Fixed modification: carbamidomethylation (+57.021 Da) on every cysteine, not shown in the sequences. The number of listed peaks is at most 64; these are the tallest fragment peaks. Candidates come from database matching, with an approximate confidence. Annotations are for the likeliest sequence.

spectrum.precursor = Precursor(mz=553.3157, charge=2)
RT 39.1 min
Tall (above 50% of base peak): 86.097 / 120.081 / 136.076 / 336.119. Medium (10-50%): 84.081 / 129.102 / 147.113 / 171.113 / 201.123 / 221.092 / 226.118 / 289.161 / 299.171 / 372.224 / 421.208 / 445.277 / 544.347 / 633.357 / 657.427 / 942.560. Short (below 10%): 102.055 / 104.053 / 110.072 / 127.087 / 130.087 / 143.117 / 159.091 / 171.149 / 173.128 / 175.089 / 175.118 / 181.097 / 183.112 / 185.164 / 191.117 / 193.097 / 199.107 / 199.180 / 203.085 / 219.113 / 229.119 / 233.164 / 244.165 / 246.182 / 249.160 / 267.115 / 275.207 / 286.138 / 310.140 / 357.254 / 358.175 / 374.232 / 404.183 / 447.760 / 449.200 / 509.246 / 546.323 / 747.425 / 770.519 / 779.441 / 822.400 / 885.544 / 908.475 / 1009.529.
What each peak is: 147.11 y_1 +K; 246.18 y_2 +V; 445.28 y_4 +AQ; 544.35 y_5 +V; 657.43 y_6 +L; 770.52 y_7 +L; 885.54 y_8 +D; 942.56 y_9 +G; 221.09 b_2 +YG; 336.12 b_3 +D; 449.20 b_4 +L; 129.10 y_1-H2O; 130.09 y_1-NH3; 203.09 b_2-H2O; 193.10 a_2; 421.21 a_4; 143.12 VA-CO internal; 171.11 VA internal; 201.12 DL-CO internal; 229.12 DL internal; 286.14 GDL internal; 299.17 VAQ internal; 84.08 imm. K-NH3; 86.10 imm. L/I; 136.08 imm. Y
Ranking:
1. YGDLLVAQVK (0.99)
Modifications: none; Calculated monoisotopic mass: 1104.6179 Da; Precursor mass error: -1.0 ppm; Protein: TAR DNA-binding protein 43 (PSYICH_LOCUS3554, A0A9P0G6Y8); Location: 133-142

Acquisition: Taxon: Psylliodes chrysocephalus. Recorded for this sample: material: whole body, adult females (pool of 4). Enzyme used for proteolysis: trypsin. MS instrument: Q Exactive | fragmentation: HCD.